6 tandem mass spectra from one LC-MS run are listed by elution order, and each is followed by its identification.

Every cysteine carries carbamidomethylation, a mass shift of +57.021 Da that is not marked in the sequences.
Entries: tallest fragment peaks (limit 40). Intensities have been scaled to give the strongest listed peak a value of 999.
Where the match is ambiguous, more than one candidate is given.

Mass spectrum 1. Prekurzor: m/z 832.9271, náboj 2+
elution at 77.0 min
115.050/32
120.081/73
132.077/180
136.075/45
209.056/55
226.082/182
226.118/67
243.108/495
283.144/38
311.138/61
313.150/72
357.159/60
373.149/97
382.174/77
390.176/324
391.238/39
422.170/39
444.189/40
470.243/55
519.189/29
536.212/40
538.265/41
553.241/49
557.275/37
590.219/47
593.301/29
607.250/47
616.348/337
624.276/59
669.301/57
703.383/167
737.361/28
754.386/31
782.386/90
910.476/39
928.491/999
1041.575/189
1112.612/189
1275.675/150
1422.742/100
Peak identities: [(391.238, "y3"), (616.348, "y5"), (703.383, "y6"), (928.491, "y8"), (1041.575, "y9"), (1112.612, "y10"), (1275.675, "y11"), (1422.742, "y12"), (243.108, "b2"), (390.176, "b3"), (553.241, "b4"), (624.276, "b5"), (737.361, "b6"), (910.476, "y8-H2O"), (226.082, "b2-NH3"), (373.149, "b3-NH3"), (536.212, "b4-NH3"), (607.250, "b5-NH3"), (226.118, "int. PQ"), (283.144, "int. FY-CO"), (311.138, "int. FY"), (313.150, "int. PQS"), (357.159, "int. PQM"), (382.174, "int. FYA"), (444.189, "int. SPQM"), (470.243, "int. PQML"), (538.265, "int. PQSPQ"), (669.301, "int. PQSPQM"), (120.081, "imm F"), (136.075, "imm Y")]
Potential peptides:
1) NQFYALPQSPQMLK, near certain, 99%
Mods: none
Calculated mass: 1663.8392 Da
Mass error: +0.3 ppm
Matched intensity: 88%
Source protein: Aspartate--tRNA(Asp/Asn) ligase (aspS1, Q8DSG3)
Position in protein: 186-199
Observed mass: 1663.840 Da
Stretches of unproven order: N1-Q2, P7-Q8, P10-Q11, M12-K14

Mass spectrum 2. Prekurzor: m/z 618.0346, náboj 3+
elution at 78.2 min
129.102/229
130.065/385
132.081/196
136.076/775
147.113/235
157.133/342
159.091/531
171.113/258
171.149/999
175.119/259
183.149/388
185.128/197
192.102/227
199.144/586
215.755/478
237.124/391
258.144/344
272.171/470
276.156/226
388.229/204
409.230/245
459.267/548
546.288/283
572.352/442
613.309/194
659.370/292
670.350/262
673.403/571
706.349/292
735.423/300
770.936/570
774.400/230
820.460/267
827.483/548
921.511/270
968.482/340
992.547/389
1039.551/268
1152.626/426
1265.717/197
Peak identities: [(147.113, "y1"), (276.156, "y2"), (409.230, "y7^2+"), (735.423, "y14^2+"), (770.936, "y15^2+"), (827.483, "y16^2+"), (199.144, "b2"), (129.102, "y1-H2O"), (258.144, "y2-H2O"), (171.149, "a2")]
Potential peptides:
1) VVIATGRPIAGVTDLLEK, very likely, 90%
Mods: none
Calculated mass: 1851.0829 Da
Mass error: -0.5 ppm
Matched intensity: 29%
Source protein: Sugar-phosphatase (yidA, A0AAX1K5X3)
Position in protein: 39-56
Observed mass: 1851.082 Da
Stretches of unproven order: T5-G11, V12-L16
Probably mixed in: YTPSNQAVATFTLAVNR, 3+, precursor 618.32. Ions: y1 175.119, y3 388.229, y4 459.267, y5 572.352, y6 673.403, y8 921.511, y9 992.547

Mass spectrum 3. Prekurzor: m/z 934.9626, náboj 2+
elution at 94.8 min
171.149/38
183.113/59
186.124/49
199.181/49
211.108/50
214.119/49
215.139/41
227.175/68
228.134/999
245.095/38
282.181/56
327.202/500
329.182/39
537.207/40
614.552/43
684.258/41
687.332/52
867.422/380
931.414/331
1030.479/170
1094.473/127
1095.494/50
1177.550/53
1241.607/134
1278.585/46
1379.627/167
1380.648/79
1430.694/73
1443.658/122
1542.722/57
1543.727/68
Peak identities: [(687.332, "y5"), (931.414, "y7"), (1094.473, "y8"), (1443.658, "y11"), (1542.722, "y12"), (228.134, "b2"), (327.202, "b3"), (867.422, "y7-CH4SO"), (1030.479, "y8-CH4SO"), (1177.550, "y9-CH4SO"), (211.108, "b2-NH3"), (186.124, "int. NV-CO"), (214.119, "int. NV"), (245.095, "int. PM(ox)"), (1543.727, "y12 M+1")]
Potential peptides:
1) LNVVTTFYPM(ox)YEFTK, very likely, 90%
Mods: oxidation on M10
Calculated mass: 1867.9066 Da
Mass error: +2.2 ppm
Matched intensity: 75%
Source protein: Zinc ABC transporter substrate-binding protein AdcA (IGS65_001820, A0AAX1K462)
Position in protein: 36-50
Observed mass: 1867.911 Da
Stretches of unproven order: L1-N2, T5-F7, P9-M10, Y11-K15

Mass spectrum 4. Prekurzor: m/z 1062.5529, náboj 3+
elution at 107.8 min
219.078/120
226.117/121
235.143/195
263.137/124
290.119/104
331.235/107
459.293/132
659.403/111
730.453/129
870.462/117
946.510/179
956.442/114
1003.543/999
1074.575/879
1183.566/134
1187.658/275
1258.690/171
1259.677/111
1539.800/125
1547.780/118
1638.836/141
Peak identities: [(331.235, "y3"), (459.293, "y4"), (659.403, "y6"), (730.453, "y7"), (946.510, "y9"), (1003.543, "y10"), (1074.575, "y11"), (1187.658, "y12"), (1258.690, "y13"), (1547.780, "y16"), (263.137, "b2"), (956.442, "b8"), (1183.566, "b10"), (1638.836, "b14"), (235.143, "a2"), (219.078, "int. AM(ox)"), (290.119, "int. AAM(ox)")]
Potential peptides:
1) VYATYTQEQVDKIVAAM(ox)ALAGSEASLQLAK, very likely, 90%
Mods: oxidation on M17
Calculated mass: 3184.6326 Da
Mass error: +1.3 ppm
Matched intensity: 89%
Source protein: Aldehyde-alcohol dehydrogenase (adhE, A0AAX1K2M4)
Position in protein: 33-62
Observed mass: 3184.637 Da
Stretches of unproven order: V1-Y2, A3-E8, Q9-V10, D11-V14, A15-M17, S22-E23, S25-L26, L28-K30

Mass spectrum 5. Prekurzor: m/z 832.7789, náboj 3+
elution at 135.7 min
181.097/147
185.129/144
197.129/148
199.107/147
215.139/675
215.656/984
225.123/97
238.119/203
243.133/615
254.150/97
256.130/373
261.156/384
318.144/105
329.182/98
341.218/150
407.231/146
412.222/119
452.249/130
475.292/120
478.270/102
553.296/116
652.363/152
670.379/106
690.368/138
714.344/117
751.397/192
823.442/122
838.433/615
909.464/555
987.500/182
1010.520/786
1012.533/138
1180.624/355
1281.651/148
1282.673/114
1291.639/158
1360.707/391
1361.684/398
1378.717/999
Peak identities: [(261.156, "y2"), (475.292, "y4"), (751.397, "y6"), (838.433, "y7"), (909.464, "y8"), (1010.520, "y9"), (1180.624, "y11"), (1281.651, "y12"), (1378.717, "y13"), (243.133, "b2"), (670.379, "b7"), (1360.707, "y13-H2O"), (1361.684, "y13-NH3"), (225.123, "b2-H2O"), (553.296, "b6-H2O"), (652.363, "b7-H2O"), (987.500, "b10-H2O"), (215.139, "a2"), (181.097, "int. PT-H2O"), (199.107, "int. PT"), (238.119, "int. PTG-H2O"), (256.130, "int. PTG"), (329.182, "int. TLN")]
Potential peptides:
1) ELLSAGVTSFLPTGLTASFETLNK, very likely, 90%
Mods: none
Calculated mass: 2495.3159 Da
Mass error: -0.4 ppm
Matched intensity: 73%
Source protein: N-acetylglucosamine-6-phosphate deacetylase (nagA, A0AAX1K083)
Position in protein: 90-113
Observed mass: 2495.315 Da
Stretches of unproven order: E1-L2, L3-V7, T8-L11, G14-L15, F19-E20, T21-L22, N23-K24

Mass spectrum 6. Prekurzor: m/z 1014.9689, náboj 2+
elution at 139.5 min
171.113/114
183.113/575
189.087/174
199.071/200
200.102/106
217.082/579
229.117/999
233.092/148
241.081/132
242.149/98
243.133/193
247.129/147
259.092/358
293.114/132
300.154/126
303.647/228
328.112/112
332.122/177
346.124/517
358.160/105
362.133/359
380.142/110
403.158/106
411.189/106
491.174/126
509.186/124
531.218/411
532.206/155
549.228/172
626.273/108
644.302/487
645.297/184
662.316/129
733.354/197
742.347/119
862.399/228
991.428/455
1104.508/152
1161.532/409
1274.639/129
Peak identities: [(247.129, "y2"), (626.273, "y5"), (549.228, "b5"), (662.316, "b6"), (733.354, "b7"), (862.399, "b8"), (991.428, "b9"), (1104.508, "b10"), (1161.532, "b11"), (1274.639, "b12"), (229.117, "y2-H2O"), (358.160, "y3-H2O"), (332.122, "b3-H2O"), (403.158, "b4-H2O"), (531.218, "b5-H2O"), (532.206, "b5-NH3"), (644.302, "b6-H2O"), (645.297, "b6-NH3"), (171.113, "int. LG"), (189.087, "int. SE-CO"), (199.071, "int. SE-H2O"), (200.102, "int. AQ"), (217.082, "int. SE"), (241.081, "int. EE-H2O"), (242.149, "int. QI"), (243.133, "int. EL"), (259.092, "int. EE"), (293.114, "int. EY"), (300.154, "int. ELG"), (328.112, "int. SEE-H2O"), (346.124, "int. SEE"), (509.186, "int. EYSE")]
Potential peptides:
1) EGYAQIAEELGLEYSEEV, near certain, 99%
Mods: none
Calculated mass: 2027.9211 Da
Mass error: +1.0 ppm
Matched intensity: 81%
Source protein: Fe-S cluster assembly ATPase SufC (sufC, A0AAX1K0V3)
Position in protein: 239-256
Observed mass: 2027.923 Da
Stretches of unproven order: E1-Q5, Y14-E16, E17-V18

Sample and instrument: Taxon: Streptococcus mutans serotype C. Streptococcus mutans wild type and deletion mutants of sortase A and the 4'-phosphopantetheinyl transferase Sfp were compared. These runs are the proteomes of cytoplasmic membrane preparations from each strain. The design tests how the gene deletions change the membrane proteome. Sample conditions: material: cytoplasmic membrane; medium: Terleckyj defined medium; genotype: sfp deletion. Enzyme: trypsin. Analysis was carried out on Q Exactive HF.